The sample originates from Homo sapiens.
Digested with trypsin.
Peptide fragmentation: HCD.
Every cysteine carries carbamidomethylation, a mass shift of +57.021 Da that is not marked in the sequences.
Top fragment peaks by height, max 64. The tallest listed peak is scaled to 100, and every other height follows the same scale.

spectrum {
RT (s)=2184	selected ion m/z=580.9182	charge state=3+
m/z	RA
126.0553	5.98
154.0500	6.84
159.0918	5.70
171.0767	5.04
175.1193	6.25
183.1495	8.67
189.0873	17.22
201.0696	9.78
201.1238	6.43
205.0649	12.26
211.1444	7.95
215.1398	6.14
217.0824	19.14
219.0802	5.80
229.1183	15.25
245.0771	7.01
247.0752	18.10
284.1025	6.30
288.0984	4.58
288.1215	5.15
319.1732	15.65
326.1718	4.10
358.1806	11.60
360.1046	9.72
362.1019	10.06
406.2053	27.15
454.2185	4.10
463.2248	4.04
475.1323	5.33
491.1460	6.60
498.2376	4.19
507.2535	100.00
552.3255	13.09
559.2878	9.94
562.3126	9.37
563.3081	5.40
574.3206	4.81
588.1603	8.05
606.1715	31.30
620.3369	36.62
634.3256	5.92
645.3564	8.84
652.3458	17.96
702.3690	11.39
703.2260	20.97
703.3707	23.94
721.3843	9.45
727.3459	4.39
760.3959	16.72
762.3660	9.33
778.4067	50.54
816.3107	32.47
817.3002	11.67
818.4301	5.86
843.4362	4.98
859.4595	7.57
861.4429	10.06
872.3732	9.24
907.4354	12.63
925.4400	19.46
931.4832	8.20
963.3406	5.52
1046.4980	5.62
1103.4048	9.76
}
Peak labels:
ion	m/z
y5+	507.2535
y8+	778.4067
y6+	620.3369
b7+	816.3107
b5+	606.1715
y4+	406.2053
y7-H2O+	703.3707
b6+	703.2260
y9+	925.4400
internal DE-CO	217.0824
b2+	247.0752
internal TS	189.0873
y8-H2O+	760.3959
y3+	319.1732
y9-H2O+	907.4354
internal M[Oxidation]G	205.0649
internal PIM[Oxidation]	358.1806
b3+	362.1019
y9-CH4SO+	861.4429
y11-H2O++	559.2878
b10-H2O+	1103.4048
internal DDE	360.1046
y7+	721.3843
internal PI-CO	183.1495
b5-H2O+	588.1603
internal PI	211.1444
internal DE	245.0771
b4+	491.1460
y1+	175.1193
internal TI	215.1398
a2+	219.0802
b8+	963.3406
internal DDED	475.1323
internal TS-H2O	171.0767
y9-H2O++	454.2185
internal DPI	326.1718
y9++	463.2248
Possible peptides:
1. MDDEDPIM[Oxidation]GTITSGSR (99%)
Mods: oxidation on M8; Chemical formula: C68H113N19O30S2; Calculated mass: 1739.7342 Da; Precursor mass error: -0.8 ppm; Protein: Sialic acid-binding Ig-like lectin 5 (SIGLEC5, O15389); Protein positions: 476-491; Precursor neutral mass: 1739.733 Da; Residues the ladder does not order: M1-D2, G14-S15